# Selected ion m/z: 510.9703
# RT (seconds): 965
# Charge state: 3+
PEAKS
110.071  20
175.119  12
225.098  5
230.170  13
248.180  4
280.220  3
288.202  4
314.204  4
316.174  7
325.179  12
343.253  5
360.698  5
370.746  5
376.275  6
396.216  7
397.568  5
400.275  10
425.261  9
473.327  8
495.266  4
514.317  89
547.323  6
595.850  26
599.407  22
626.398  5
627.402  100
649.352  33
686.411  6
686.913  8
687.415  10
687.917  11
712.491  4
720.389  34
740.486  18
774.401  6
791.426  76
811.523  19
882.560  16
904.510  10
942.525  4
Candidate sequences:
#1 [TMT6plex]-GLNLIAAHSHIR | near certain, 99%
Chemical formula: C65[13C]4H116N21[15N]O17 | Error: -6.7 ppm | Backbone bonds with an ion: 9 of 11 | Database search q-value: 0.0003 | Species: Chaetomium thermophilum | Residues the ladder does not order: G1-L2, H8-S9
Fragment annotation: immonium H (110.071), y_1 (175.119), internal HS (225.098), tag ion (230.170), y_2 (288.202), y_5-H2O 2+ (316.174), y_5 2+ (325.179), y_6 2+ (360.698), y_7 2+ (396.216), b_2 (400.275), y_3 (425.261), y_4-NH3 (495.266), b_3 (514.317), a_4 (599.407), b_4 (627.402), y_5 (649.352), a_5 (712.491), y_6 (720.389), b_5 (740.486), y_7-NH3 (774.401), y_7 (791.426), b_6 (811.523), b_7 (882.560), y_8 (904.510)

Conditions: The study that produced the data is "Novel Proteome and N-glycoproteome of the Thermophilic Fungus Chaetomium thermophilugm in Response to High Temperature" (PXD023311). The sample material stems from Thermochaetoides thermophila. Proteins were cut into peptides with trypsin. Acquisition: HCD on Q Exactive Plus.